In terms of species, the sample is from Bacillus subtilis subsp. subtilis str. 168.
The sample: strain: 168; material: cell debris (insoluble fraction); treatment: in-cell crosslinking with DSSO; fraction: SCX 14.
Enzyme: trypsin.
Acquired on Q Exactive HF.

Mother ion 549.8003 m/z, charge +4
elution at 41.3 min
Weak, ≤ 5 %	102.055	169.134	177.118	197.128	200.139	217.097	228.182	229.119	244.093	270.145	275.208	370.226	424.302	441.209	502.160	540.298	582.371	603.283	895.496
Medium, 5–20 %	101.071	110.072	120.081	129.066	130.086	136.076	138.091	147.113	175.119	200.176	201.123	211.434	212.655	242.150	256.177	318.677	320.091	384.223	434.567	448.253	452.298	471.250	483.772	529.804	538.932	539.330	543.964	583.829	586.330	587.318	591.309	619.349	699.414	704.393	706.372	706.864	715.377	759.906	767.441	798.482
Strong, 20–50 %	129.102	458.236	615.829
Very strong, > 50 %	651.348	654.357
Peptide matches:
#1 RVPVSDLQAGDM[+15.9949]IVIKPGER (99%)
Modified residues: oxidation on M12
Calculated monoisotopic mass: 2195.1732 Da
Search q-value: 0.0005
Protein's organism: Bacillus subtilis
Residues the ladder does not order: R1-V2, M12-I13, P17-E19
Annotated peaks: imm. Q 101.071, imm. E 102.055, b2-NH3++ 120.081, int AG 129.066, int VP-CO 169.134, y1 175.119, b3++ 177.118, int VP 197.128, int DL-CO 201.123, a2 228.182, int DL 229.119, int LQ 242.150, int AGD 244.093, b2 256.177, b6-H2O++ 318.677, int GDM[+15.9949] 320.091, b7++ 384.223, a4 424.302, y12+++ 434.567, y4-NH3 441.209, b8++ 448.253, b4 452.298, y4 458.236, b9++ 483.772, y9++ 529.804, b5 539.330, y11-CH4SO++ 583.829, y5 586.330, y10++ 587.318, y11++ 615.829, y12-CH4SO++ 619.349, y12++ 651.348, b6 654.357, y6 699.414, y13-H2O++ 706.372, y13-NH3++ 706.864, y13++ 715.377, b7 767.441, y7 798.482, b8 895.496